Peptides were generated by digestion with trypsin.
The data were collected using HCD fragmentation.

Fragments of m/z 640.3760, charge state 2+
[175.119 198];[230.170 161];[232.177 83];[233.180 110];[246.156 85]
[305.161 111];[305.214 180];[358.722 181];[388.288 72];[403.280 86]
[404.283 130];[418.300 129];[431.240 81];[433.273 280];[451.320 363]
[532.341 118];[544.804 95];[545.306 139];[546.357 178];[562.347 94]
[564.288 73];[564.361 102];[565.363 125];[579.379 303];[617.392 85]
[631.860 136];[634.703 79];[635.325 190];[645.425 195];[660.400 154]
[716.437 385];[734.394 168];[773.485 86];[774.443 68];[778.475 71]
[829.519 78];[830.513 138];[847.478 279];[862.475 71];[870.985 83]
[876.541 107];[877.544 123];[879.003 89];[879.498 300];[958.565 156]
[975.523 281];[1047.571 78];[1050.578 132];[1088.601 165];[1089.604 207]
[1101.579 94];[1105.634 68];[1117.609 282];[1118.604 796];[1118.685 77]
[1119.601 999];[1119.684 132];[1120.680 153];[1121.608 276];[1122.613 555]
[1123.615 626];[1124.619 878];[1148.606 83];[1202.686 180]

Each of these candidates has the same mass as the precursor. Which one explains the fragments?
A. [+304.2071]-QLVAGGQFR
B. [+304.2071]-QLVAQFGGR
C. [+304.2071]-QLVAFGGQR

Which one? A, [+304.2071]-QLVAGGQFR.

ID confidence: 99%
Peak identities: 175.119 -> y1+; 564.288 -> y5+; 635.325 -> y6+; 734.394 -> y7+; 847.478 -> y8+; 433.273 -> b1+; 546.357 -> b2+; 645.425 -> b3+; 773.485 -> b5+; 830.513 -> b6+; 958.565 -> b7+; 1105.634 -> b8+; 305.161 -> y2-NH3+; 1088.601 -> b8-NH3+; 631.860 -> p-NH3++; 305.214 -> intact tag; 1089.604 -> b8-NH3+ 13C